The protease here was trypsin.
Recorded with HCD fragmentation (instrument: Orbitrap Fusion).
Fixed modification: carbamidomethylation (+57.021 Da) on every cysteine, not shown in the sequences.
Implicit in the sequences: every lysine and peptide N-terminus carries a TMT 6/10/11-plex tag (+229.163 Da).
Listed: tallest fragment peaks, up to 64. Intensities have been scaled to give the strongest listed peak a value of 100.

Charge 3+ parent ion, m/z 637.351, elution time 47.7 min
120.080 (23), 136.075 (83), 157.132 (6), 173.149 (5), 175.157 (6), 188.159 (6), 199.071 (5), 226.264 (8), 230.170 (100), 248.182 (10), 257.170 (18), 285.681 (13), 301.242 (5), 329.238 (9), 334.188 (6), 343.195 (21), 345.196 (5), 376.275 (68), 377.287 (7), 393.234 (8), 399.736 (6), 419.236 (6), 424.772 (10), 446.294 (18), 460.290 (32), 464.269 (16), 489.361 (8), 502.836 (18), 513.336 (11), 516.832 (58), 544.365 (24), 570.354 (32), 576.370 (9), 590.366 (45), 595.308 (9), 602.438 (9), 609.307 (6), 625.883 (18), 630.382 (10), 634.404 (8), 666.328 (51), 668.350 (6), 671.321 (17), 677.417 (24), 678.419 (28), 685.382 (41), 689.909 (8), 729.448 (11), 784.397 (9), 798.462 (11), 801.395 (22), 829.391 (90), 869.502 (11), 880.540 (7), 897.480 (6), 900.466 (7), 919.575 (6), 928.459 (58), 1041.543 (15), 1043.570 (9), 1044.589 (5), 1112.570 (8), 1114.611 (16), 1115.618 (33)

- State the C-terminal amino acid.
  Lysine, symbol K.

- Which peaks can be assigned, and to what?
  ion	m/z
whole tag	230.170
b5	829.391
immonium Y	136.075
y1	376.275
b6	928.459
b4	666.328
y4	685.382
y3	570.354
a5	801.395
y4++	343.195
y2++	257.170
b7	1041.543
y3++	285.681
y5	798.462
y2	513.336
y6	869.502
b8	1112.570
a6	900.466
y5++	399.736
y4-NH3	668.350
b3	609.307
b1	345.196

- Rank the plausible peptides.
  DYTGYVLALN[+0.9840]GHK
Estimated confidence: 0.99